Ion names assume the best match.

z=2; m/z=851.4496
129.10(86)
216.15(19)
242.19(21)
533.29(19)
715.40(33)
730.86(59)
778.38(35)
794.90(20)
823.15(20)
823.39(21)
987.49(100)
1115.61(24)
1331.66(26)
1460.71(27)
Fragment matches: y1-H2O 129.10, b2 242.19, y4 533.29, b6 715.40, y12++ 730.86, b13++ 778.38, y13++ 794.90, y8 987.49, y9 1115.61, y11 1331.66, y12 1460.71
Proposed peptide: IKESEKPVEEKEEK, probability 99%
Molecular formula: C73H124N18O28; Calculated monoisotopic mass: 1700.8832 Da; Intensity explained: 88%; Bonds covered: 7 of 13; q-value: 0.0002; From protein: Enolase-phosphatase E1 (A0A7M7Q3N3); Species: Nasonia vitripennis; Neutral mass: 1700.885 Da; Order not shown by the fragments: S4-E5, P7-E10, K11-E13

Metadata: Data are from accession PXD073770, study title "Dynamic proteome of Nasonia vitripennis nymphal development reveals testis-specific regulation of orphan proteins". The sample was obtained from Nasonia vitripennis. Digestion enzyme: trypsin. Measurements were performed with Q Exactive HF as the instrument.